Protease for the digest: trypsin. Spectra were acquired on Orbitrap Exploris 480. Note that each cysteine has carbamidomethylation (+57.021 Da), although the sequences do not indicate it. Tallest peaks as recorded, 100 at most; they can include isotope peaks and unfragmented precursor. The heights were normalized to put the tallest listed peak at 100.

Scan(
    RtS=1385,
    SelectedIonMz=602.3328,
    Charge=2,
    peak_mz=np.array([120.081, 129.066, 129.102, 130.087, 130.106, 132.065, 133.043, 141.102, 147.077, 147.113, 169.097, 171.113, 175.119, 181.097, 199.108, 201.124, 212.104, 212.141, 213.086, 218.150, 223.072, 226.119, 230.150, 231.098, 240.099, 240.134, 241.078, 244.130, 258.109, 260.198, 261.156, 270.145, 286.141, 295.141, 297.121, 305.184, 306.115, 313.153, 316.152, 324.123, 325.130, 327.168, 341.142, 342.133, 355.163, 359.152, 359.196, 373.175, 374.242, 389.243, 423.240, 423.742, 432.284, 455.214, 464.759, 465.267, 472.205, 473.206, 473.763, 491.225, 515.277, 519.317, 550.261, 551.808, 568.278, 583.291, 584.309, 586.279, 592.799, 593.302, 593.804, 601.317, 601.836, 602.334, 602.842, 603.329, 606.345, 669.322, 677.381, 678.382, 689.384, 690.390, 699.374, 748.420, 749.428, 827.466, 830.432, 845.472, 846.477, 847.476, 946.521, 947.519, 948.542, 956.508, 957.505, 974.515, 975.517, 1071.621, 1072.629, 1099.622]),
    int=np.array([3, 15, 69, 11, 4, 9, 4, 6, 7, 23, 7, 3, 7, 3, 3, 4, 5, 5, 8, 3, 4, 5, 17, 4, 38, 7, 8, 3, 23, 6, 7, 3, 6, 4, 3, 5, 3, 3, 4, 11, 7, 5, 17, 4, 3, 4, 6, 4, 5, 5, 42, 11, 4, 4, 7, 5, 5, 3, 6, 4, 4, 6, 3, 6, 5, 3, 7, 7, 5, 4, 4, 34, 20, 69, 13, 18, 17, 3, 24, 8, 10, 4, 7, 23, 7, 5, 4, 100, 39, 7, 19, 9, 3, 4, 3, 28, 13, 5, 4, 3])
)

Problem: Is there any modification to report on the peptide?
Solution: No modifications to list.

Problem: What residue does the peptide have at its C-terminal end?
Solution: That is lysine (K).

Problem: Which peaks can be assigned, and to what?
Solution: 147.11 y1, 261.16 y2, 374.24 y3, 689.38 y6, 845.47 y8, 423.24 y8^2, 974.52 y9, 551.81 y10^2, 230.15 b2, 359.20 b3, 515.28 b5, 830.43 b8, 129.10 y1-H2O, 130.09 y1-NH3, 244.13 y2-NH3, 827.47 y8-H2O, 956.51 y9-H2O, 212.14 b2-H2O, 584.31 b6-H2O, 602.33 precursor^2, 286.14 internal-EGV, 316.15 internal-VSE, 130.11 y1-H2O 13C, 423.74 y8^2 13C, 690.39 y6 13C, 846.48 y8 13C, 847.48 y8 13C2, 957.51 y9-H2O 13C, 975.52 y9 13C

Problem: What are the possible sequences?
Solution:
- TKEGVSEVLNK (prob. 99%)
Apparently also in the isolation window: EQTPAASSTAIK, 2+, precursor 602.31. Ions: 258.11 b2, 260.20 y2, 432.28 y4, 519.32 y5, 606.35 y6, 677.38 y7, 748.42 y8, 946.52 y10